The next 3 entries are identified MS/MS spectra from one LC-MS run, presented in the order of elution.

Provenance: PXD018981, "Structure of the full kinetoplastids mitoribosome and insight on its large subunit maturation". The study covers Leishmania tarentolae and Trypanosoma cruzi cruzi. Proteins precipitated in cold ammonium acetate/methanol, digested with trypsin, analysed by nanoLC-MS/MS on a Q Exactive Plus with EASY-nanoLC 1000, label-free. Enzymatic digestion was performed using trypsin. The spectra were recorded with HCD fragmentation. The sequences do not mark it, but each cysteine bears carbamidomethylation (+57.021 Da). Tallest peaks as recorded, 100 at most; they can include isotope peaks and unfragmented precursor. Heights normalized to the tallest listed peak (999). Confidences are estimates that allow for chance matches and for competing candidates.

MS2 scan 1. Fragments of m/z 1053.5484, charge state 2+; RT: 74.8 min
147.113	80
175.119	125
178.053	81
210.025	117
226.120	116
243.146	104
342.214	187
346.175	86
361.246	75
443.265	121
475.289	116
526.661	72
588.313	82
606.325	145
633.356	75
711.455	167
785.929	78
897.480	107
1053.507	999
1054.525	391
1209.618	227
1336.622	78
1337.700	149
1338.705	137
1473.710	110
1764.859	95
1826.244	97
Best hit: NKVTYYKGEGSFVSANTIK [99%]
Theoretical neutral mass: 2105.0793 Da | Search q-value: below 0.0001 | Source protein: Dihydrolipoyl dehydrogenase (LtaPh_3235200, A0A640KRD1) | Neutral mass: 2105.082 Da
Peak identities: 147.113 [y1], 226.120 [b2-NH3], 243.146 [b2], 342.214 [b3], 361.246 [y3], 443.265 [b4], 475.289 [y4], 588.313 [b5-H2O], 606.325 [b5], 633.356 [y6], 897.480 [b7], 1209.618 [y12], 1337.700 [y13], 1338.705 [y13 M+1], 1473.710 [b13], 1764.859 [y16]

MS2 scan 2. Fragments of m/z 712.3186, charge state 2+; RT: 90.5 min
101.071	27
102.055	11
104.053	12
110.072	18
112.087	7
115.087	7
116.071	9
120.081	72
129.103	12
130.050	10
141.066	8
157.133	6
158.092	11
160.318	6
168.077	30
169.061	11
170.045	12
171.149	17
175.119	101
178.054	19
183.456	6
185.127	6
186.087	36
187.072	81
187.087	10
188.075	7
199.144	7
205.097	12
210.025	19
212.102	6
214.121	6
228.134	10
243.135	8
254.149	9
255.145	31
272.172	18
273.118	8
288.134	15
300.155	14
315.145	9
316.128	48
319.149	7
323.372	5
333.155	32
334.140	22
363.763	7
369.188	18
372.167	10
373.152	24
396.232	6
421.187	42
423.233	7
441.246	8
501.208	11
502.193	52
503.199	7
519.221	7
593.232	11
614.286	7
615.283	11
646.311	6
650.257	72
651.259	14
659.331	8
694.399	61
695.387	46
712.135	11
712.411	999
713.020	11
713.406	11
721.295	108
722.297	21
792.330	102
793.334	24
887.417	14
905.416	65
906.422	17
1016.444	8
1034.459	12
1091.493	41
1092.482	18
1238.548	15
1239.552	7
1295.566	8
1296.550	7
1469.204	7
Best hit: QGFGELAAGGDMDR [99%]
Theoretical neutral mass: 1422.6198 Da | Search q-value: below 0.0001 | Source protein: Trichohyalin (LtaPh_2210000, A0A640KG94) | Neutral mass: 1422.623 Da
Peak identities: 101.071 [a1], 102.055 [imm. E], 104.053 [imm. M], 112.087 [imm. R-NH3], 120.081 [imm. F], 157.133 [LA-CO internal], 158.092 [a2], 168.077 [b2-H2O], 169.061 [b2-NH3], 175.119 [y1], 185.127 [LA internal], 186.087 [b2], 187.072 [GE internal], 188.075 [GE internal M+1], 205.097 [GF internal], 243.135 [EL internal], 273.118 [y2-NH3], 300.155 [GEL internal], 315.145 [b3-H2O], 316.128 [b3-NH3], 333.155 [b3], 334.140 [FGE internal], 372.167 [b4-H2O], 373.152 [b4-NH3], 421.187 [y3], 501.208 [b5-H2O], 502.193 [b5-NH3], 503.199 [b5-NH3 M+1], 519.221 [b5], 593.232 [y5], 615.283 [b6-NH3], 650.257 [y6], 651.259 [y6 M+1], 721.295 [y7], 722.297 [y7 M+1], 792.330 [y8], 793.334 [y8 M+1], 905.416 [y9], 906.422 [y9 M+1], 1016.444 [y10-H2O], 1034.459 [y10], 1238.548 [y12], 1239.552 [y12 M+1], 1295.566 [y13]

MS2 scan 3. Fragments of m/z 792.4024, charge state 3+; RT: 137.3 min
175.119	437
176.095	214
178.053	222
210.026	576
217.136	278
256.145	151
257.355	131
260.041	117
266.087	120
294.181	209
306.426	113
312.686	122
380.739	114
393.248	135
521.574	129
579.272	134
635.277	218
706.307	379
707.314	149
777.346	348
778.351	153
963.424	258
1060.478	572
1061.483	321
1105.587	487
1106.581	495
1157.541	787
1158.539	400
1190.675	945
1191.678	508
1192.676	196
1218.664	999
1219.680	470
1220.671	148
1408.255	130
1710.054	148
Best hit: GLINRYISMGLPPWAAWCNR [90%]
Theoretical neutral mass: 2374.1827 Da | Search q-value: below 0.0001 | Source protein: 39S ribosomal protein L28, mitochondrial (LtaPh_3027400, A0A640KN30) | Neutral mass: 2374.185 Da
Peak identities: 175.119 [y1], 579.272 [y9²⁺], 635.277 [y4], 706.307 [y5], 707.314 [y5 M+1], 777.346 [y6], 778.351 [y6 M+1], 963.424 [y7], 1060.478 [y8], 1061.483 [y8 M+1], 1105.587 [b10], 1106.581 [b10 M+1], 1157.541 [y9], 1158.539 [y9 M+1], 1190.675 [a11], 1191.678 [a11 M+1], 1192.676 [a11 M+2], 1218.664 [b11]